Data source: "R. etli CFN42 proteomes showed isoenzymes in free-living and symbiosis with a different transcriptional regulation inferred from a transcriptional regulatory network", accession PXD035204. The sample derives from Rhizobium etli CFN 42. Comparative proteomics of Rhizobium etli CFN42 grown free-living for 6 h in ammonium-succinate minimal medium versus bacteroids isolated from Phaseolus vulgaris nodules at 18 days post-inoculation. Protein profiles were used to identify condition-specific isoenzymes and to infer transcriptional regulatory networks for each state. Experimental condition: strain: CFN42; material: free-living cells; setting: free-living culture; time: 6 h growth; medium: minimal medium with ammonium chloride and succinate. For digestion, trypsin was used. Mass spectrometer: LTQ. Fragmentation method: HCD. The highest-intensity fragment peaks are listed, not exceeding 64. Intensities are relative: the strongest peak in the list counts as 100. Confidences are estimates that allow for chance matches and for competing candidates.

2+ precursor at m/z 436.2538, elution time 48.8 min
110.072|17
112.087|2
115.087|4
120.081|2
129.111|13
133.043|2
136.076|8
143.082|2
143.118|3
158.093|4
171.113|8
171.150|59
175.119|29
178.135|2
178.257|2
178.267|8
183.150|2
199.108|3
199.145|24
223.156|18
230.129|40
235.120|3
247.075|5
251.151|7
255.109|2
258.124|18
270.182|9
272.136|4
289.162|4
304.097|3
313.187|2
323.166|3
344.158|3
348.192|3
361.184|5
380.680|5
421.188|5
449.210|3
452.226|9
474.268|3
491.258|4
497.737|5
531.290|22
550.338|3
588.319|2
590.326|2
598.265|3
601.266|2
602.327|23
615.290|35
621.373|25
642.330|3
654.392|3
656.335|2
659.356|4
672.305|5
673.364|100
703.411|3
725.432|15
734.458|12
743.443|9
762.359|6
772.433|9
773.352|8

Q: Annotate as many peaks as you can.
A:
112.087: imm R-NH3
115.087: AA-CO internal
143.082: AA internal
143.118: VA-CO internal
158.093: y1-NH3
171.113: VA internal
171.150: a2
175.119: y1
199.145: b2
270.182: b3
272.136: y2-H2O
313.187: AAGL internal
344.158: y3-NH3
361.184: y3
474.268: y4
531.290: y5
602.327: y6
656.335: y7-NH3
673.364: y7
772.433: y8

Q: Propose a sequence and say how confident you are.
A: VVAAGLADR (confidence 99%)

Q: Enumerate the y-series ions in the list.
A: y1, y3, y4, y5, y6, y7 and y8.

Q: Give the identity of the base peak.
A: At m/z 673.364 the ion is y7, which denotes the last 7 residues (AAGLADR), charge 1+.

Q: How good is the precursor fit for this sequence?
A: The m/z should be 436.2534 in theory, so the error is +0.8 ppm.